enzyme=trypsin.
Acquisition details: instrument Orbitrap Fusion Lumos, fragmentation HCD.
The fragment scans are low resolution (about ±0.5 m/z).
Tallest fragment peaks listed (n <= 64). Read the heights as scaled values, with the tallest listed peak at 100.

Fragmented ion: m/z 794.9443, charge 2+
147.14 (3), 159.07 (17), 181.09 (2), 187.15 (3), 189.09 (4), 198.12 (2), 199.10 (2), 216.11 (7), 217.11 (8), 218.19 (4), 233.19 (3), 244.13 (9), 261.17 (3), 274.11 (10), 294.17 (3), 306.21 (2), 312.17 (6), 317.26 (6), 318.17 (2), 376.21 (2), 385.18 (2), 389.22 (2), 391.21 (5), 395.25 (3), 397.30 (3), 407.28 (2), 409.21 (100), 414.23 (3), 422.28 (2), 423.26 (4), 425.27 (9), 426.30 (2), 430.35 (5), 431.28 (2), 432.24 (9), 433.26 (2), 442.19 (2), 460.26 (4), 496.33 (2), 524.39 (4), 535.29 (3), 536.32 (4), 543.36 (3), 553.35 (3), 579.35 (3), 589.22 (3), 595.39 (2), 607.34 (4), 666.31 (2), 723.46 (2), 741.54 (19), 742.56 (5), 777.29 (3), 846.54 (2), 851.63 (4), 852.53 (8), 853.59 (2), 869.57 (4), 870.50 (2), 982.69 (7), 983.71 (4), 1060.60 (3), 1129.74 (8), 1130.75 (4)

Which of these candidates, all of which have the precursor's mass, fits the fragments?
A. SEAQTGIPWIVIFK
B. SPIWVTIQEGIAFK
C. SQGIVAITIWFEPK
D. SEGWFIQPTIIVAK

D

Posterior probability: 99%
Peak annotations:
147.14: y1
218.19: y2
317.26: y3
430.35: y4
543.36: y5
741.54: y7
869.57: y8
982.69: y9
1129.74: y10
217.11: b2
274.11: b3
460.26: b4
607.34: b5
851.63: y8-18
852.53: y8-17
199.10: b2-18
442.19: b4-18
589.22: b5-18
189.09: a2
432.24: a4
579.35: a5
159.07: immonium W
431.28: y4 13C
742.56: y7 13C
853.59: y8-17 13C
870.50: y8 13C
983.71: y9 13C
1130.75: y10 13C